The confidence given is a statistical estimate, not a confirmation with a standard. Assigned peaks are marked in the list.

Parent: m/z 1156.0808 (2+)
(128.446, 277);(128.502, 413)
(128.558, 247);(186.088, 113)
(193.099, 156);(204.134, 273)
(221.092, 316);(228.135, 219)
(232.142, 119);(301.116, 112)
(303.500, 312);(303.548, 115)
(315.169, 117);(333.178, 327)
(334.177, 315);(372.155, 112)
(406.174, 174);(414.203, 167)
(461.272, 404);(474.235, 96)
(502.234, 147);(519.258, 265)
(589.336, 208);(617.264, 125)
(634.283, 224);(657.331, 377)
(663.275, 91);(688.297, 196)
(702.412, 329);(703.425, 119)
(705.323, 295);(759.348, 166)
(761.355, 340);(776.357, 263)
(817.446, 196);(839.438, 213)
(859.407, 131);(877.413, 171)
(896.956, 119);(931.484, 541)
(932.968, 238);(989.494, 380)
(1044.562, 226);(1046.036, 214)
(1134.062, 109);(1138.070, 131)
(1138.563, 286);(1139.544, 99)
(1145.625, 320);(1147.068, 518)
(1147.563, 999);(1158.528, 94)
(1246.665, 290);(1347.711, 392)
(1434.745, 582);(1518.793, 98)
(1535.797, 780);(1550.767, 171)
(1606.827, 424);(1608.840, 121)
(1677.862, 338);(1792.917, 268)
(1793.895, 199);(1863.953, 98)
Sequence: not identified
Neutral mass: 2310.147 Da

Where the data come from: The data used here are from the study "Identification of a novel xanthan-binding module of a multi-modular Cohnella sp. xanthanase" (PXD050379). The sample under study is from Cohnella sp. The sample: strain: 56 VKM B-36720; genome: JAZDQE000000000; material: culture supernatant (secretome); extract: in-gel tryptic digest. Peptides were produced with trypsin as the protease. The spectra come from Q Exactive HF, and fragmentation was by HCD.